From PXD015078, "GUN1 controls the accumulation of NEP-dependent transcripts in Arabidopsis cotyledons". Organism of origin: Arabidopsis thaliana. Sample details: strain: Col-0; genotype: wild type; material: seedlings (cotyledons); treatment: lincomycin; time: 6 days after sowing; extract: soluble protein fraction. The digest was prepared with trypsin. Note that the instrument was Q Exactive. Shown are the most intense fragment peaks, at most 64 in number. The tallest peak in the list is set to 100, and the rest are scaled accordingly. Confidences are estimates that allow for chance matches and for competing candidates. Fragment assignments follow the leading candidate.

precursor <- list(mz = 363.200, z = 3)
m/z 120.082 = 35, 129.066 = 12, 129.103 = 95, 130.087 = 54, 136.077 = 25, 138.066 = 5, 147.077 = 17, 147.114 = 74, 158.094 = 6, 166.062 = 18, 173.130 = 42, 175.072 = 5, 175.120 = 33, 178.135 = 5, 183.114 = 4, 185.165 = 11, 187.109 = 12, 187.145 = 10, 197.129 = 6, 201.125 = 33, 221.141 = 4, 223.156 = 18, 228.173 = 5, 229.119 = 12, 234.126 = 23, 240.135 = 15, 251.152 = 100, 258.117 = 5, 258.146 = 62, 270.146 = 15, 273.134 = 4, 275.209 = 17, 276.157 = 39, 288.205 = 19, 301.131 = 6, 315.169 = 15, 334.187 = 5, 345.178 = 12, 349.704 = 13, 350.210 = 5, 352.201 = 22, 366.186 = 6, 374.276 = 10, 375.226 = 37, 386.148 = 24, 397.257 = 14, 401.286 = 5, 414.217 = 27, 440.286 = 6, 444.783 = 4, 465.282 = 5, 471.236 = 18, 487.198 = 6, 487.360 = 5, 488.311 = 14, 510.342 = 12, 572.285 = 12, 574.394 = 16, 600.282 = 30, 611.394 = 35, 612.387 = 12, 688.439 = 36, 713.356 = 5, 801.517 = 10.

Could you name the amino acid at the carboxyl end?
K = lysine.

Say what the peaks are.
y1-H2O 129.103 | y1-NH3 130.087 | immonium Y 136.077 | y1 147.114 | a2 223.156 | b2 251.152 | y2-H2O 258.146 | y2 276.157 | y3 375.226 | b3 414.217 | b4 471.236 | int. HYGE 487.198 | y4 488.311 | a5 572.285 | b5 600.282

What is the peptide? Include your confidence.
LHYGELVEK (99%)

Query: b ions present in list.
b2, b3, b4 and b5.

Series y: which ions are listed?
y1, y2, y3 and y4.